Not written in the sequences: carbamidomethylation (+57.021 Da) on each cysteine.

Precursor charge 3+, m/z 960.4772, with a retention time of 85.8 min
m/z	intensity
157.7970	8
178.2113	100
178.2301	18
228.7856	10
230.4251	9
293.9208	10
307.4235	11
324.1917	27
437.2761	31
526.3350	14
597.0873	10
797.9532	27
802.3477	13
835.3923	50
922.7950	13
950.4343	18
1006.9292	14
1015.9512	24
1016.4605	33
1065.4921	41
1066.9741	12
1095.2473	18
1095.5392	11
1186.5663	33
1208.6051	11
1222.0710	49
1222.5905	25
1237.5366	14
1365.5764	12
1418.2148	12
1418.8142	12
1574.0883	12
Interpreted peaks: y7 835.3923; y8 +D 950.4343; y11 +TDA 1237.5366; y12 +Q 1365.5764; y14^2+ +HT 802.3477; y18^2+ 1015.9512; y19^2+ +V 1065.4921; y20^2+ +K(gg) 1186.5663; y21^2+ +A 1222.0710; b3 +(pyro)-QIV 324.1917; b4 +L 437.2761; internal VLAK(gg) 526.3350; y18^2+ 13C 1016.4605
Putative peptide: (pyro)-QIVLAK(gg)VDQALHTQTDADPAEEYAR (0.90)
PTMs: cyclisation to pyroglutamate on the N-terminus and a diglycine remnant of ubiquitin on K6
Formula: C124H195N35O44
Calculated monoisotopic mass: 2878.4097 Da
Neutral mass: 2878.410 Da
Order not fixed by the main ion series: Q1-V3, D8-L11, H12-T13, T15-A17, P19-R25

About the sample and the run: The sample originates from Homo sapiens. The proteins underwent trypsin digestion. Fragmentation by HCD; spectra measured on Orbitrap Fusion Lumos.